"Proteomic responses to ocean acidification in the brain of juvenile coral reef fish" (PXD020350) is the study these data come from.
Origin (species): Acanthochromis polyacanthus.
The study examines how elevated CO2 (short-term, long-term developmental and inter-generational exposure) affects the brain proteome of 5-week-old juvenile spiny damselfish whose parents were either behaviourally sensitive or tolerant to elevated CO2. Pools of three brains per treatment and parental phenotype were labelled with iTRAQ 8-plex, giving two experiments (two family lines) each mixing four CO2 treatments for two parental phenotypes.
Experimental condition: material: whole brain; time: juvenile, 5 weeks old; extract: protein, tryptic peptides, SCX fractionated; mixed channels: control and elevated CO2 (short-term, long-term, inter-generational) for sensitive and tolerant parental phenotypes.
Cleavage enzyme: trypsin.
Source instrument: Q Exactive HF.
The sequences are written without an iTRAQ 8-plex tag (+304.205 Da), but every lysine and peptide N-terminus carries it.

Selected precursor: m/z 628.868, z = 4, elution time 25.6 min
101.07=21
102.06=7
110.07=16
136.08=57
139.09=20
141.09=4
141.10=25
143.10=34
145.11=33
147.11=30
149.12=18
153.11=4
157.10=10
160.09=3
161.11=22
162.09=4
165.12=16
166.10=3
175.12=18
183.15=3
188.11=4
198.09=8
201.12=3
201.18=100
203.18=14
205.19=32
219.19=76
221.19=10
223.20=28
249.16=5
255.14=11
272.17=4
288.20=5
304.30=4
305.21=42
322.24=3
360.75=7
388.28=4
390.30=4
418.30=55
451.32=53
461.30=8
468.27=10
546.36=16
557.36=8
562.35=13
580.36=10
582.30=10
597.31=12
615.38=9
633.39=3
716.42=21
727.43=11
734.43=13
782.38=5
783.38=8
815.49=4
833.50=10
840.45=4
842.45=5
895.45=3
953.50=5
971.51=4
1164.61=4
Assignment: IQSTVLYKEDFEK
Certainty: 99%
Runners-up: none found
PTMs: only the fixed ones | Elemental formula: C94[13C]21H186N25[15N]3O33 | Matched intensity: 36% | Protein's organism: Acanthochromis polyacanthus | Precursor neutral mass: 2511.443 Da
Peak assignments: 136.08 = imm(Y); 418.30 = b1; 451.32 = y1; 305.21 = cleaved tag; 716.42 = b4-18; 101.07 = imm(Q); 546.36 = b2; 734.43 = b4; 562.35 = y2-18; 727.43 = y3; 833.50 = b5; 580.36 = y2; 615.38 = b3-18; 102.06 = imm(E); 842.45 = y4; 953.50 = y5-18; 971.51 = y5; 390.30 = a1; 815.49 = b5-18; 633.39 = b3